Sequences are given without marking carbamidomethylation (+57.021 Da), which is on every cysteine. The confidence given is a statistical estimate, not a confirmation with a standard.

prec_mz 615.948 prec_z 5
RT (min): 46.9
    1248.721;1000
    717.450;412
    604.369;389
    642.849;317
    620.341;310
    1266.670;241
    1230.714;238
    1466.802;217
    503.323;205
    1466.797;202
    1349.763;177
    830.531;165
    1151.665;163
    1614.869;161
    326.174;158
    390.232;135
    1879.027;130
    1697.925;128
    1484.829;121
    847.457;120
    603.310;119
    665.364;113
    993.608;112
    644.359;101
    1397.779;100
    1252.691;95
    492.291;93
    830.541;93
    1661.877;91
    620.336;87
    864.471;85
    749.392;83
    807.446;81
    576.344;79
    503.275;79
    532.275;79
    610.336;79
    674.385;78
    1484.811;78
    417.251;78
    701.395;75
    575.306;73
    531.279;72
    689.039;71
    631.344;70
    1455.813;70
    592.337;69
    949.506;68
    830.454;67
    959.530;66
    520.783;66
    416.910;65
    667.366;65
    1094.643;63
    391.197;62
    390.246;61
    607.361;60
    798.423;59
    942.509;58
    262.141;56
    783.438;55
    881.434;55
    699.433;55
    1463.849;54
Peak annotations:
y2: 262.141
internal PID: 326.174
y3: 390.232
y11+++: 416.910
b4: 492.291
y4: 503.323
internal PGTYI: 532.275
y10++: 576.344
b5-NH3: 603.310
y5: 604.369
b5: 620.341
b11++: 642.849
internal PNKPID: 665.364
y6-H2O: 699.433
y6: 717.450
b20+++: 749.392
b14-H2O++: 798.423
b14++: 807.446
y7: 830.531
b8-NH3: 942.509
b8: 959.530
y8: 993.608
y9: 1094.643
y10: 1151.665
y11-H2O: 1230.714
y11: 1248.721
b11-H2O: 1266.670
y12: 1349.763
b12: 1397.779
b13-H2O: 1466.802
b13: 1484.811
y15-NH3: 1661.877
Rank 1: KSIYQPNKPIDISELTPGTYILTIKDK
Assignment confidence: 0.99
Other possibilities: nothing close
Chemical formula: C141H231N33O43 | Intensity explained: 67% | Bonds covered: 18 of 26 | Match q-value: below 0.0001 | From protein: Aminopeptidase N (D1632_13225, A0A3M7L965) | Location: 608-634 | Precursor neutral mass: 3074.704 Da | Residues the ladder does not order: K1-Y4, P6-K8, P9-D11, D26-K27

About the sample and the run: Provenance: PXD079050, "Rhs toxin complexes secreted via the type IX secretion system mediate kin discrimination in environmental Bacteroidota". In terms of species, the sample is from Chryseobacterium nematophagum. Sample conditions: material: culture supernatant (secreted proteins); genotype: wild type; time: overnight culture; extract: TCA precipitation. The enzyme used for digestion was trypsin. Instrument = timsTOF HT.